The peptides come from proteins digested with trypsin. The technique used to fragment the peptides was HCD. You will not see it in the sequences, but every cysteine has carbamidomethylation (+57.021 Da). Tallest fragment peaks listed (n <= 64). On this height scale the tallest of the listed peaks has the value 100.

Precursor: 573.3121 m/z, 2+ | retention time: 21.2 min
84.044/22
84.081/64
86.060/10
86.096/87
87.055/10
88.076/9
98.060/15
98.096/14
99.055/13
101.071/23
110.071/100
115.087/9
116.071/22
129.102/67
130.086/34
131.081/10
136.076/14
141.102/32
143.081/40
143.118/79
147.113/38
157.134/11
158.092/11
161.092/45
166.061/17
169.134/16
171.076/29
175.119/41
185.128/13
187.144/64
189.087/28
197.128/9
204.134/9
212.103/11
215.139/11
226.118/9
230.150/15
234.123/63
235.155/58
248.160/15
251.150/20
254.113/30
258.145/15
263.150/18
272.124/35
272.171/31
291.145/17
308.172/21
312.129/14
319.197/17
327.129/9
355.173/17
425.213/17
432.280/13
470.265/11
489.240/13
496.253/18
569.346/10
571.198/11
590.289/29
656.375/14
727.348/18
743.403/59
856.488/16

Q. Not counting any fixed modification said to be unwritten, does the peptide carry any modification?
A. None to report.

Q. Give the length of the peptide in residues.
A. 11 residues in total.

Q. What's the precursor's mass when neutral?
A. With 1.00728 as the proton mass, (m/z − 1.00728) × 2 = 1144.610 Da.

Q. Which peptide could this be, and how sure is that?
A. TSTISSHLATK - secure, 99%

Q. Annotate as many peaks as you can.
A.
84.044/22 [?]
84.081/64 [imm K-17]
86.060/10 [?]
86.096/87 [imm L/I]
87.055/10 [?]
88.076/9 [?]
98.060/15 [?]
98.096/14 [?]
99.055/13 [?]
101.071/23 [?]
110.071/100 [imm H]
115.087/9 [?]
116.071/22 [?]
129.102/67 [y1-18]
130.086/34 [y1-17]
131.081/10 [?]
136.076/14 [?]
141.102/32 [?]
143.081/40 [?]
143.118/79 [?]
147.113/38 [y1]
157.134/11 [?]
158.092/11 [?]
161.092/45 [a2]
166.061/17 [?]
169.134/16 [?]
171.076/29 [b2-18]
175.119/41 [?]
185.128/13 [?]
187.144/64 [?]
189.087/28 [b2]
197.128/9 [?]
204.134/9 [?]
212.103/11 [?]
215.139/11 [?]
226.118/9 [?]
230.150/15 [y2-18]
234.123/63 [?]
235.155/58 [?]
248.160/15 [y2]
251.150/20 [?]
254.113/30 [?]
258.145/15 [?]
263.150/18 [?]
272.124/35 [b3-18]
272.171/31 [?]
291.145/17 [?]
308.172/21 [?]
312.129/14 [internal SSH]
319.197/17 [y3]
327.129/9 [?]
355.173/17 [?]
425.213/17 [internal ISSH]
432.280/13 [y4]
470.265/11 [y9-18^2]
489.240/13 [?]
496.253/18 [?]
569.346/10 [y5]
571.198/11 [?]
590.289/29 [?]
656.375/14 [y6]
727.348/18 [?]
743.403/59 [y7]
856.488/16 [y8]

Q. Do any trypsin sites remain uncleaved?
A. No, none.

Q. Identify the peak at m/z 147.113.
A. m/z 147.113 is assigned as y1, that is, the last residue (K), charge 1+.